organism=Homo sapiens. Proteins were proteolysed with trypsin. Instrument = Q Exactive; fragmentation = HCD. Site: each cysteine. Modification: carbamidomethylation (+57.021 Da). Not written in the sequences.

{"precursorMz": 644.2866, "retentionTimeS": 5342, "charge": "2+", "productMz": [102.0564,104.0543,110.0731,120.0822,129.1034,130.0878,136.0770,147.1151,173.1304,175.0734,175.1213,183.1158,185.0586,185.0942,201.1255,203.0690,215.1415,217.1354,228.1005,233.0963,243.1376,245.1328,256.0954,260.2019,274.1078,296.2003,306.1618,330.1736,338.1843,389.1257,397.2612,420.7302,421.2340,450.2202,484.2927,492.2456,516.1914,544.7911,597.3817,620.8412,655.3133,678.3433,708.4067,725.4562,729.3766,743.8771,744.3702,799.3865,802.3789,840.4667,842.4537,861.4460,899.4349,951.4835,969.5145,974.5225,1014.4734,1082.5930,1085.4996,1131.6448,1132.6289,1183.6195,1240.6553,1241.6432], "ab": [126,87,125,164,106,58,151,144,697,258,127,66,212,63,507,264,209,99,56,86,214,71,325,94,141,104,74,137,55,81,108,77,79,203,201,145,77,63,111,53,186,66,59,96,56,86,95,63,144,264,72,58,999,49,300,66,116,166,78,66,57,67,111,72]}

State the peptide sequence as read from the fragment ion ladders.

Precursor m/z = 644.2866, charge = 2+, neutral mass = 1286.559 Da.

y series from the C-terminal end, starting value H2O + H+ (19.018):
y1 175.1213: +156.1035 = R
y2 306.1618: +131.0405 = M
y3 492.2456: +186.0838 = W
y4 655.3133: +163.0677 = Y
y5 802.3789: +147.0656 = F
y6 899.4349: +97.0560 = P
y7 1014.4734: +115.0385 = D
y8 1085.4996: +71.0262 = A
Step from the final y ion to the whole peptide (MH+): 202.07 = a mass that would fit A + M, or D + S

b series, read from the N-terminus, beginning at a proton (1.007):
b2 203.0690: +202.0617 = a mass that would fit A + M, or D + S
b3 274.1078: +71.0388 = A

Sequence with mass gaps: <gap 202.0617>ADPFYWMR.

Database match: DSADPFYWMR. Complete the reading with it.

202.0617 = DS (calculated 202.059)
Calculated mass 1286.539 Da; observed 1286.559 Da.

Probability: 0.99
Interpreted peaks:
mz,ion
104.0543,imm. M
120.0822,imm. F
136.0770,imm. Y
175.0734,a2
175.1213,y1
185.0586,b2-H2O
203.0690,b2
256.0954,b3-H2O
274.1078,b3
306.1618,y2
450.2202,y6^2
492.2456,y3
655.3133,y4
802.3789,y5
899.4349,y6
1014.4734,y7
1085.4996,y8